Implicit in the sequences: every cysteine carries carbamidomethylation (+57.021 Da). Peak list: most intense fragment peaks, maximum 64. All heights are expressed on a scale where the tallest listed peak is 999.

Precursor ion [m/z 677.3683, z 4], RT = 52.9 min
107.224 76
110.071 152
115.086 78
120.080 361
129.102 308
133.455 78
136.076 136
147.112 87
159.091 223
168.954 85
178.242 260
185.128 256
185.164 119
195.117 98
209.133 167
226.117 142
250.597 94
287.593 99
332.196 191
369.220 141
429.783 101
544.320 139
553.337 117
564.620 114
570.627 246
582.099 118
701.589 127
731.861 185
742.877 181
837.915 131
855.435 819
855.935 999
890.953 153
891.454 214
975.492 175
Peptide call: LAFLPSLALAPQGTITHFGSHVEATK
Certainty: 0.90
Modified residues: none; Chemical formula: C125H196N32O35; Calculated monoisotopic mass: 2705.4541 Da; Precursor mass error: -3.7 ppm; Backbone bonds with an ion: 7 of 25; Residues the ladder does not order: L1-A2, L4-L9, P11-Q12, G13-H17, F18-T25
Peak identities: 855.94 -> y16++ isotope | 855.44 -> y16++ | 120.08 -> F immonium | 129.10 -> y1-H2O+ | 185.13 -> b2+ | 570.63 -> y16+++ | 891.45 -> y17++ isotope | 332.20 -> b3+ | 742.88 -> y14++ | 975.49 -> y9+ | 890.95 -> y17++ | 110.07 -> H immonium | 553.34 -> int(PSLALA) | 147.11 -> y1+

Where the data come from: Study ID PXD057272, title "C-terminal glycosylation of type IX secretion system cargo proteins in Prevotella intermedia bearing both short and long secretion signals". The specimen is from Prevotella intermedia ATCC 25611 = DSM 20706. Conditions of this sample: strain: ATCC 25611; medium: brain-heart infusion and tryptic soy broth with hemin, vitamin K and cysteine; time: 24 h growth. The protein sample was treated with trypsin for digestion. Instrument = Orbitrap Fusion Lumos.